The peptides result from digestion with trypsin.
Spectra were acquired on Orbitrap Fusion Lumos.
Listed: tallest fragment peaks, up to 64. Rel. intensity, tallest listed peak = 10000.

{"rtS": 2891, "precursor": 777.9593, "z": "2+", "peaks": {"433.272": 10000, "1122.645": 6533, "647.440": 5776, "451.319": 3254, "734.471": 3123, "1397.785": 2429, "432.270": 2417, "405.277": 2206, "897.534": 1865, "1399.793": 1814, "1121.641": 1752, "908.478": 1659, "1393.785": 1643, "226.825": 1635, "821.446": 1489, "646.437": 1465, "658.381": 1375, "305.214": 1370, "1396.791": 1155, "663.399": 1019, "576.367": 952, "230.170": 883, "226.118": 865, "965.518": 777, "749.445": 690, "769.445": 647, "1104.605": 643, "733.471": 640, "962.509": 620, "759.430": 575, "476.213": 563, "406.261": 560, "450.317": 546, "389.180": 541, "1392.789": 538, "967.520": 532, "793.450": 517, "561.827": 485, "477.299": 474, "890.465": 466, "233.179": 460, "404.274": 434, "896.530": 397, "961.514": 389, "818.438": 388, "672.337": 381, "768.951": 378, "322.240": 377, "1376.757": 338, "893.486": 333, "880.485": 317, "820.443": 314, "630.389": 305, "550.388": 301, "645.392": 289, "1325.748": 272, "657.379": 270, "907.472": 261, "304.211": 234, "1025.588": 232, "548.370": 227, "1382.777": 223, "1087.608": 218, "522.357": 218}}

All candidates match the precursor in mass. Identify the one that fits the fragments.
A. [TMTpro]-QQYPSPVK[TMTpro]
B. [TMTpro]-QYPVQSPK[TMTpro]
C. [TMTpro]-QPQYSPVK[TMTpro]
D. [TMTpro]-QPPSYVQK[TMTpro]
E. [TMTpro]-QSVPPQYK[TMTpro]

Answer: C

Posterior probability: 0.99
Explained peaks:
433.272 → b1
1122.645 → y7
647.440 → y3
451.319 → y1
734.471 → y4
405.277 → a1
897.534 → y5
908.478 → b5
821.446 → b4
658.381 → b3
305.214 → whole tag
226.118 → internal PQ
769.445 → prec-NH3++
1104.605 → b7
476.213 → internal PQYS
389.180 → internal PQY
793.450 → a4
561.827 → y7++
890.465 → b5-H2O
672.337 → internal PQYSPV
768.951 → prec-H2O++
880.485 → a5
630.389 → a3
550.388 → y2
1025.588 → y6